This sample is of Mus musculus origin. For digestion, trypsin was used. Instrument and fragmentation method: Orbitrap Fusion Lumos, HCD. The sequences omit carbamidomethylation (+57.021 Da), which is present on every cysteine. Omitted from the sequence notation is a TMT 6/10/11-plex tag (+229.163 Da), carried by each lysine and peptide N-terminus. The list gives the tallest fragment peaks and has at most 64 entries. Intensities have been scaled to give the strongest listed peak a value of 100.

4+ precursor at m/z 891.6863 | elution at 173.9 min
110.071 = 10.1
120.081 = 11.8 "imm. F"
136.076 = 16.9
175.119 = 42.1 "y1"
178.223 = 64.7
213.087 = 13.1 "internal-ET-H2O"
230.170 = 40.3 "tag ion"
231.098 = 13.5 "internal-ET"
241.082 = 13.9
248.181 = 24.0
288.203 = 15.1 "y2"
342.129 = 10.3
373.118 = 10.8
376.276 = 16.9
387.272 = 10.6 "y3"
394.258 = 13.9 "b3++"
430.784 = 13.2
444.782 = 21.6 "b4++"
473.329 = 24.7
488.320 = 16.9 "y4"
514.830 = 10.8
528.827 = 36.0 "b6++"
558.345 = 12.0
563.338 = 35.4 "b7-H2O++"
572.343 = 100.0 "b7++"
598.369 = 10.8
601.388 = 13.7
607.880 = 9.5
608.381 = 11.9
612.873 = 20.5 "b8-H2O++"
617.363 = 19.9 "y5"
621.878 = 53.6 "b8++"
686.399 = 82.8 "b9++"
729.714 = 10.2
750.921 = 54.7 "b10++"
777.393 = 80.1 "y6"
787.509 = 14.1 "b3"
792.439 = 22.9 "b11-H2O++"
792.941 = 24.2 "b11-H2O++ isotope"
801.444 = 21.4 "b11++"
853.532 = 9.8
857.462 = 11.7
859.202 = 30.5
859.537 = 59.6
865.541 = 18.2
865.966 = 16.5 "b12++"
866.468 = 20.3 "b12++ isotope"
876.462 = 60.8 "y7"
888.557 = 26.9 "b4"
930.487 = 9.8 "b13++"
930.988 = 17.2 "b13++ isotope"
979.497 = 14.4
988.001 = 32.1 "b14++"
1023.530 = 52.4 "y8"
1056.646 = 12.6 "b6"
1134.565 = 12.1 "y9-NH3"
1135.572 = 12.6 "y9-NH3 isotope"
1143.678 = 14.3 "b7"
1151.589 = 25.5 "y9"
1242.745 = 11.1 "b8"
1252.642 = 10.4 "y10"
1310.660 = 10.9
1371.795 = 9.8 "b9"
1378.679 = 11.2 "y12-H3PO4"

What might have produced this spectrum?
1. KAETPASVEETEEDLS(+79.97)GTQFVCETVIR, probability 85%
2. KAETPASVEETEEDLSGT(+79.97)QFVCETVIR, probability 15%